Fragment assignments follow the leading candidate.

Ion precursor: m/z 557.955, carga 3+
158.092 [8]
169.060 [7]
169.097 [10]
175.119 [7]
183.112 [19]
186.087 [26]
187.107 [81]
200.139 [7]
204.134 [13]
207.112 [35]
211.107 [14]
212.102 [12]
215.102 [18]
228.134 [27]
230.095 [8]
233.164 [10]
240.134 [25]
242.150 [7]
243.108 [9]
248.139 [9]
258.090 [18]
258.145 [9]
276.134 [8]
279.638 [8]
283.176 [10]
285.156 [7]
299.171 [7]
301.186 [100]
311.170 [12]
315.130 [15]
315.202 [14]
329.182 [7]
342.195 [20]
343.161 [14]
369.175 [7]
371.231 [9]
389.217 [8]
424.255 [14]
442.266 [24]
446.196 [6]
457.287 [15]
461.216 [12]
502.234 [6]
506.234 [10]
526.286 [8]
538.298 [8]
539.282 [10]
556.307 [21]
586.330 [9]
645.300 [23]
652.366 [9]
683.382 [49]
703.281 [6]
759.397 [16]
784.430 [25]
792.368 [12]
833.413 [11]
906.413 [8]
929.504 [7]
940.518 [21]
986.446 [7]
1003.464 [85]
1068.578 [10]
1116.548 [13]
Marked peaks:
* 204.134 = y2
* 301.186 = y3
* 461.216 = y4
* 279.638 = y5^2+
* 645.300 = y6
* 792.368 = y7
* 906.413 = y8
* 1003.464 = y9
* 502.234 = y9^2+
* 1116.548 = y10
* 228.134 = b2
* 299.171 = b3
* 556.307 = b5
* 187.107 = y2-NH3
* 283.176 = y3-H2O
* 986.446 = y9-NH3
* 211.107 = b2-NH3
* 538.298 = b5-H2O
* 539.282 = b5-NH3
* 652.366 = b6-NH3
* 200.139 = a2
* 158.092 = int(NA-CO)
* 186.087 = int(NA)
* 212.102 = int(PN)
* 230.095 = int(PC(cam)-CO)
* 240.134 = int(EK-H2O)
* 258.090 = int(PC(cam))
* 258.145 = int(EK)
* 311.170 = int(AEK-H2O)
* 315.130 = int(NAE)
* 329.182 = int(AEK)
* 371.231 = int(EKL)
* 442.266 = int(AEKL)
* 703.281 = int(PNFSPC(cam))
Possible peptides:
1) INAEKLPNFSPC(cam)PGK | 99%
Molecular formula: C74H118N20O22S
Calculated mass: 1670.8450 Da
Matched intensity: 62%
Cleavages seen: 11 of 14
From protein: Biotin carboxylase (accC, Q5LUP3)
Location: 338-352
Organism: Ruegeria pomeroyi
Neutral mass: 1670.843 Da
Order not fixed by the main ion series: I1-N2, E4-K5, G14-K15
Another precursor seems to contribute: DVQFIQGVTPEGRPK (3+), giving b2 215.102, b3 343.161, y4 457.287, y5 586.330, y6 683.382, y7 784.430, y9 940.518, y10 1068.578

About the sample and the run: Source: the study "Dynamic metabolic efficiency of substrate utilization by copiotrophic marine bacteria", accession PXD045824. The study covers Alteromonas macleodii and Ruegeria pomeroyi DSS-3. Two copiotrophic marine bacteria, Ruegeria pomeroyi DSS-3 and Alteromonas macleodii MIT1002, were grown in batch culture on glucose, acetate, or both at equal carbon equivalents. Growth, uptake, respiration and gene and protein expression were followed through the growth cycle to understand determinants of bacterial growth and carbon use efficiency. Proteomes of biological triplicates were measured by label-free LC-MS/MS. Sample details: strain: DSS-3; material: cells; medium: acetate. The peptides come from proteins digested with trypsin. Data were collected on Orbitrap Fusion.